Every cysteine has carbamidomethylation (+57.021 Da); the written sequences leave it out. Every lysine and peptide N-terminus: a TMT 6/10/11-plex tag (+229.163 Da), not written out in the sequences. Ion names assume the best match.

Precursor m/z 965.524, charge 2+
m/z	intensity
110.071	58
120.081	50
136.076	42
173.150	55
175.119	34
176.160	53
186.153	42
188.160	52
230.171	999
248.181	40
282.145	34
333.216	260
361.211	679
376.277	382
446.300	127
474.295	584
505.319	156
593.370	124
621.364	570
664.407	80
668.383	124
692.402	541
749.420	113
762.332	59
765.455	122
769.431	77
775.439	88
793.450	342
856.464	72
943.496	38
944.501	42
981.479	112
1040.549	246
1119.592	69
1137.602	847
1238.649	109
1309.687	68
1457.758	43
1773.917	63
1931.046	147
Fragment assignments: immonium F (120.081); immonium Y (136.076); tag ion (230.171); PPS internal (282.145); a_1 (333.216); b_1 (361.211); y_1 (376.277); a_2 (446.300); b_2 (474.295); y_2 (505.319); a_3 (593.370); b_3 (621.364); a_4 (664.407); y_3 (668.383); b_4 (692.402); a_5 (765.455); y_4 (769.431); b_5-H2O (775.439); b_5 (793.450); y_5 (856.464); y_6 (943.496); y_6 M+1 (944.501); y_7 (1040.549); y_8-H2O (1119.592); y_8 (1137.602); y_9 (1238.649); y_10 (1309.687)
Top hit: MLFATPPSSTYEK
Confidence: secure
Close rivals: none found
Modifications: only the fixed ones; Molecular formula: C83[13C]8H142N16[15N]2O25S; Theoretical neutral mass: 1929.0323 Da; Source protein: Regulator of microtubule dynamics protein 1 (RMDN1, Q96DB5); Organism: Homo sapiens; Observed mass: 1929.033 Da; Residues the ladder does not order: none

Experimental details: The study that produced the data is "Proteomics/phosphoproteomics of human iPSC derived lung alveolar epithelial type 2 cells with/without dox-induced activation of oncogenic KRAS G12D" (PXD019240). The biological material was derived from Homo sapiens. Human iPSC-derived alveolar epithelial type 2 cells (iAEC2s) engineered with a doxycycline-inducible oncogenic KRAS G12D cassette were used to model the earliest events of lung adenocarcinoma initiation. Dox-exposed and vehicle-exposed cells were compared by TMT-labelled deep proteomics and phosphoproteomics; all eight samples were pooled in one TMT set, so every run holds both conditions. Recorded for this sample: strain: iPSC line with NKX2-1 GFP and SFTPC tdTomato reporters; material: iPSC-derived alveolar epithelial type 2 cells; genotype: doxycycline-inducible KRAS G12D in AAVS1; extract: whole proteome; tmt mix: doxycycline vs vehicle. The proteins had been digested by trypsin. The measurements were made on Q Exactive HF-X. Multiply charged fragments may be listed at their singly charged m/z, since the data were charge-deconvoluted.